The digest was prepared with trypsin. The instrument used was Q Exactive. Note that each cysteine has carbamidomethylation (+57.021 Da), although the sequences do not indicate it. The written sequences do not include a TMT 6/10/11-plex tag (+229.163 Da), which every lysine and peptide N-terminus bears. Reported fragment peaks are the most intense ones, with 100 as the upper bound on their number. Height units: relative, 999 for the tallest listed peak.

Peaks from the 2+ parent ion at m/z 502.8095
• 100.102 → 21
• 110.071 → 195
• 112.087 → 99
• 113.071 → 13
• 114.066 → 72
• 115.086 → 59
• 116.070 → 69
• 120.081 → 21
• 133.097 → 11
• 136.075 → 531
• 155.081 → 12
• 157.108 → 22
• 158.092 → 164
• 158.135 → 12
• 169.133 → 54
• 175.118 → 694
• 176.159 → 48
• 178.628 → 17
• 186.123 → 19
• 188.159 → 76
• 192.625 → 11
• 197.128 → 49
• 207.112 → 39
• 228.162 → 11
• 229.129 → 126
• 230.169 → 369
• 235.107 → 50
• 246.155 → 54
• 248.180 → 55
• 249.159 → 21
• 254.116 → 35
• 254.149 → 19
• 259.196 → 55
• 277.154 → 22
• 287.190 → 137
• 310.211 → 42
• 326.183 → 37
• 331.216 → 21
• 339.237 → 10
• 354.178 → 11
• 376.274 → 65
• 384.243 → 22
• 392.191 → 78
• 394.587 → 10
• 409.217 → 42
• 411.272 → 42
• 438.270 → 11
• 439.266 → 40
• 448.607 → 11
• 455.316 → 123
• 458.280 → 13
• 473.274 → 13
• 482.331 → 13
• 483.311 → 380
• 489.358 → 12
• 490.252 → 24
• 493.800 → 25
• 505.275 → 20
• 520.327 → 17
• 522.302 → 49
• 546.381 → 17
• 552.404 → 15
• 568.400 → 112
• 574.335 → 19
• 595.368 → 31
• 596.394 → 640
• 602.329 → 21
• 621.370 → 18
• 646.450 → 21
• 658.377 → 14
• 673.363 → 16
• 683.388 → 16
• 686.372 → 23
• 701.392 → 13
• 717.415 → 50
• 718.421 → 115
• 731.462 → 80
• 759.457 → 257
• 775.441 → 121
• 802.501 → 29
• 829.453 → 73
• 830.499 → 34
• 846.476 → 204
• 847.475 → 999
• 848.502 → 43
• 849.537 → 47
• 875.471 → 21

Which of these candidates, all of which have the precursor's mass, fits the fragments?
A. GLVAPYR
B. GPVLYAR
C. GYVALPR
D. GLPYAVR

B, GPVLYAR. Compare the matched b and y ions: 4 for A, 12 for B, 4 for C and 4 for D.

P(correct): 99%
Explained peaks: 175.118 = y1, 596.394 = b4, 136.075 = Imm-Y, 483.311 = b3, 230.169 = cleaved tag, 759.457 = b5, 158.092 = y1-NH3, 287.190 = b1, 229.129 = y2-NH3, 455.316 = a3, 718.421 = y6, 568.400 = a4, 112.087 = Imm-R-NH3, 731.462 = a5, 392.191 = y3-NH3, 259.196 = a1, 246.155 = y2, 169.133 = internal-PV-CO, 235.107 = internal-YA, 197.128 = internal-PV, 522.302 = y4, 409.217 = y3, 310.211 = internal-PVL, 207.112 = internal-YA-CO, 830.499 = b6, 802.501 = a6, 493.800 = prec-H2O^2, 277.154 = internal-LY, 384.243 = b2, 157.108 = y1-H2O, 249.159 = internal-LY-CO, 505.275 = y4-NH3, 621.370 = y5, 701.392 = y6-NH3, 473.274 = internal-PVLY